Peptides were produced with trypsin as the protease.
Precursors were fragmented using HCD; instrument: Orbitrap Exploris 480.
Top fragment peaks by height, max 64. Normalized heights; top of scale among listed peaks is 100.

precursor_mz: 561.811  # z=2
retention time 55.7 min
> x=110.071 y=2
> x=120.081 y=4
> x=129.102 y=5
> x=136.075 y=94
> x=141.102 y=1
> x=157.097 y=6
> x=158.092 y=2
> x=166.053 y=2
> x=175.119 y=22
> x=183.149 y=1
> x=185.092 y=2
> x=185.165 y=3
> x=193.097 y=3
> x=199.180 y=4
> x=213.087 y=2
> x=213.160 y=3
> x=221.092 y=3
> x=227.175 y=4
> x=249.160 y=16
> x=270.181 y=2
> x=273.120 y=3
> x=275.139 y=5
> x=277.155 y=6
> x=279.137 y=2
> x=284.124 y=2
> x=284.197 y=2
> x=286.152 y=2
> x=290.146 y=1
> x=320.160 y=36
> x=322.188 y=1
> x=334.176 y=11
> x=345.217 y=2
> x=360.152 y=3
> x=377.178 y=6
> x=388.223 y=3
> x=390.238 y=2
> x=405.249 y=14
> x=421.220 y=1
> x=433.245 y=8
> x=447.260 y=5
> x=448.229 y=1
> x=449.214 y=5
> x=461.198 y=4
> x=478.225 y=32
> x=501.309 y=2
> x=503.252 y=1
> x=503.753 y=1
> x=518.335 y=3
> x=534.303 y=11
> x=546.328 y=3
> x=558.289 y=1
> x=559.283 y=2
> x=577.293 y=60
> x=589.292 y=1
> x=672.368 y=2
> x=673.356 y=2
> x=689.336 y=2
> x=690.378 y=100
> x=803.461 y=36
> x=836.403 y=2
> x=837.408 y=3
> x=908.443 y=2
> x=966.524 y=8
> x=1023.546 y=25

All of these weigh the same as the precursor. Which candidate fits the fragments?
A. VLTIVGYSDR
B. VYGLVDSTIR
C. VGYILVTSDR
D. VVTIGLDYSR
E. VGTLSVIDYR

C, peptide VGYILVTSDR. Compare the matched b and y ions: 5 for A, 6 for B, 13 for C, 2 for D and 5 for E.

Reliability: confident
Annotated peaks:
129.102	a2
136.075	immonium Y
157.097	b2
158.092	y1-NH3
175.119	y1
185.165	internal LV-CO
193.097	internal GY-CO
199.180	internal IL-CO
213.160	internal LV
221.092	internal GY
227.175	internal IL
249.160	internal YI-CO
273.120	y2-NH3
277.155	internal YI
290.146	y2
320.160	b3
334.176	internal GYI
360.152	y3-NH3
377.178	y3
390.238	internal YIL
405.249	a4
433.245	b4
447.260	internal GYIL
461.198	y4-NH3
478.225	y4
518.335	a5
546.328	b5
559.283	y5-H2O
577.293	y5
672.368	y6-H2O
673.356	y6-NH3
690.378	y6
803.461	y7
966.524	y8
1023.546	y9